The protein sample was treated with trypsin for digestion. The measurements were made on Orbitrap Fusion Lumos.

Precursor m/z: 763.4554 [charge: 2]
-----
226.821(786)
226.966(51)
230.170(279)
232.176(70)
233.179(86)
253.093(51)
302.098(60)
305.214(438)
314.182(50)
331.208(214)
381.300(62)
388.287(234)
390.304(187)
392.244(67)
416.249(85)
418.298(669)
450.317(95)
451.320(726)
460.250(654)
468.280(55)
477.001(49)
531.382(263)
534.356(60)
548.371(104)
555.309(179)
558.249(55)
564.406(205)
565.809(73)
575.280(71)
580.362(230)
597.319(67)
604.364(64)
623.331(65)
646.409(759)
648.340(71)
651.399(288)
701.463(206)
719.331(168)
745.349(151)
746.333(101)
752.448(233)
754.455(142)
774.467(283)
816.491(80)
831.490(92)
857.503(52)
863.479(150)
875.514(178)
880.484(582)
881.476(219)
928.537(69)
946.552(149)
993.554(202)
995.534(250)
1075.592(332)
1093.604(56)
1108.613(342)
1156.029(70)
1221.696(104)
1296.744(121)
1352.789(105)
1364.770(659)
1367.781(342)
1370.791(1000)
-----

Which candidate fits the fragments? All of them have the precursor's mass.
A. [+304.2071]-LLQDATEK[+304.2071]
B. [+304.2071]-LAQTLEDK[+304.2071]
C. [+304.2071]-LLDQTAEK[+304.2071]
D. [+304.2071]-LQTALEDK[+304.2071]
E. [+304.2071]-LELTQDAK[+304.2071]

The answer is C, [+304.2071]-LLDQTAEK[+304.2071]. The b and y ion matches total 10 for A, 4 for B, 13 for C, 4 for D and 4 for E.

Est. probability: 0.99
Fragment annotation:
305.214,whole tag
390.304,a1+
418.298,b1+
451.320,y1+
531.382,b2+
580.362,y2+
646.409,b3+
651.399,y3+
752.448,y4+
754.455,precursor-H2O++
774.467,b4+
857.503,b5-H2O+
863.479,y5-NH3+
875.514,b5+
928.537,b6-H2O+
946.552,b6+
995.534,y6+
1075.592,b7+
1108.613,y7+